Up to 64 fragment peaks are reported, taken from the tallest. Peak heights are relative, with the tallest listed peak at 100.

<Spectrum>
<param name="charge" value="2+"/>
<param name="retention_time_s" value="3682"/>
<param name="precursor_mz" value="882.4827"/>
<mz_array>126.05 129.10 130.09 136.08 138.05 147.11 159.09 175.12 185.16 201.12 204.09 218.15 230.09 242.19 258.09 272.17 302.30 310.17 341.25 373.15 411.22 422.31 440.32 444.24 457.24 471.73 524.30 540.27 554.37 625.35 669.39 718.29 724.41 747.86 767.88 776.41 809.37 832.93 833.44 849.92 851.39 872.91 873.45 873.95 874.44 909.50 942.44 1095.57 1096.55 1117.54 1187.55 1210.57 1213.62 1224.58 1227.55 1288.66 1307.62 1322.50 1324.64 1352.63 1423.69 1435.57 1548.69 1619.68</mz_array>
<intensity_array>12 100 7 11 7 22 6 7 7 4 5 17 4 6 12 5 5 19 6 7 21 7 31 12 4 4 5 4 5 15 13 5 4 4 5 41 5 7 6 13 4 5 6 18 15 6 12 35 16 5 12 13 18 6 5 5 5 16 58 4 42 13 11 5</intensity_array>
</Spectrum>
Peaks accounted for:
  147.11 y(1) +K
  310.17 y(2) +Y
  411.22 y(3) +T
  524.30 y(4) +L
  625.35 y(5) +T
  724.41 y(6) +V
  909.50 y(8) +GQ
  1095.57 y(10) +GE
  1210.57 y(11) +D
  1324.64 y(12) +N
  1423.69 y(13) +V
  776.41 y(14)^2+ +K
  341.25 b(3) +VLK
  440.32 b(4) +V
  554.37 b(5) +N
  669.39 b(6) +D
  129.10 y(1)-H2O
  130.09 y(1)-NH3
  1307.62 y(12)-NH3
  767.88 y(14)-NH3^2+
  422.31 b(4)-H2O
  185.16 a(2)
  201.12 VT internal
  242.19 LK internal
  457.24 KVND internal
  136.08 immonium Y
Possible sequences:
  VLKVNDGEGQVTLTYK (prob. 99%)
Modifications: none | Elemental formula: C78H130N20O26 | Mass error: +2.5 ppm | Share of listed intensity explained: 60% | Cleavages seen: 12 of 15 | Observed mass: 1762.951 Da | Order taken from the database: V1-L2, G7-E8, G9-Q10

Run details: The proteins had been digested by trypsin.